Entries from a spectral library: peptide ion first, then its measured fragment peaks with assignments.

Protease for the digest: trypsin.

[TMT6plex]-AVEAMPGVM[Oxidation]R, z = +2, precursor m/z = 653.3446
110.071 | 524
115.021 | 78
136.075 | 108
155.081 | 79
158.092 | 84 (y1-17)
160.042 | 90
175.119 | 263 (y1)
175.156 | 65
178.053 | 415
199.107 | 78
201.123 | 100
210.025 | 162
230.158 | 66
230.170 | 862 (cleaved tag)
248.181 | 629
254.150 | 64 (int. PGV)
272.171 | 99
273.213 | 99 (a1)
301.207 | 222 (b1)
376.276 | 338
400.275 | 68 (b2)
475.344 | 71
494.272 | 80
511.293 | 65
529.317 | 112 (b3)
540.285 | 67
554.311 | 63
600.357 | 260 (b4)
616.347 | 80
621.346 | 999 (p-64^2)
685.483 | 68
687.390 | 97
713.374 | 106 (y7-64)
731.396 | 241 (b5)
842.416 | 115 (y8-64)
885.463 | 98 (b7)
931.455 | 191
941.481 | 84 (y9-64)
1084.558 | 164
1085.563 | 222
Confidence: firm

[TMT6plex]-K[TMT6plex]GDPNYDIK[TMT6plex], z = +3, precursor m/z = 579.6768
110.071 | 421
120.081 | 438
136.076 | 367 (Imm-Y)
165.054 | 209
182.081 | 268
209.103 | 57
230.170 | 312 (cleaved tag)
236.066 | 61
248.180 | 95
283.128 | 64
330.233 | 58
344.249 | 183
358.228 | 220
364.124 | 101
376.275 | 202 (y1)
380.241 | 999 (b3^2)
433.544 | 75
459.275 | 96
485.789 | 52 (b5^2)
487.270 | 625
489.359 | 228 (y2)
523.770 | 56
559.289 | 109
595.281 | 266
601.349 | 53
602.350 | 124
605.353 | 71
606.345 | 84
624.834 | 109 (b7^2)
634.338 | 287
649.812 | 87
663.811 | 129
735.386 | 100
759.474 | 86 (b3)
763.381 | 399
790.448 | 55
862.450 | 87
879.476 | 72
978.544 | 146 (y6)
1189.554 | 85
Confidence: firm